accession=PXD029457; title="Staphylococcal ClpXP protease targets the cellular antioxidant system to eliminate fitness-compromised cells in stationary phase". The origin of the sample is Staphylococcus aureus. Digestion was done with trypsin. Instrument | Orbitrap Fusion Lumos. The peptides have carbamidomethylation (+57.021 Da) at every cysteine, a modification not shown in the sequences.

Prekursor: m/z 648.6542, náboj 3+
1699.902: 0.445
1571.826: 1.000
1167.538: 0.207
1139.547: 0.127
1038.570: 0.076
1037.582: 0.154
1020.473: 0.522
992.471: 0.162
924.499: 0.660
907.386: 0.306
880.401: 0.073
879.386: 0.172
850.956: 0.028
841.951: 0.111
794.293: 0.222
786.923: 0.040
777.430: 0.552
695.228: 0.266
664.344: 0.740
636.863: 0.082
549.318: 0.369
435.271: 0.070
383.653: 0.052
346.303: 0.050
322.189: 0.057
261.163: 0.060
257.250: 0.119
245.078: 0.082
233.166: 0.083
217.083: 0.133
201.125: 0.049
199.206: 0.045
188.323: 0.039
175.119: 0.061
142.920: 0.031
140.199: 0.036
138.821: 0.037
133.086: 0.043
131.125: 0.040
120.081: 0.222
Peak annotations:
y1	175.12
y2	322.19
y3	435.27
y4	549.32
y5	664.34
y6	777.43
y7	924.50
y8	1037.58
y13	1571.83
y14	1699.90
b2	245.08
b6	695.23
b7	794.29
b8	907.39
b9	1020.47
b10	1167.54
a2	217.08
a8	879.39
a9	992.47
a10	1139.55
LF-28 internal	233.17
LF internal	261.16
immonium F	120.08
Candidates: {"DEQGQDVLLFIDNIFR plus a sodium ion in place of a proton (+21.982 Da), site not determined": "highly likely, 90%"}
Protein: ATP synthase subunit beta (atpD, P63679)
Position in protein: 238-253
Observed mass: 1942.941 Da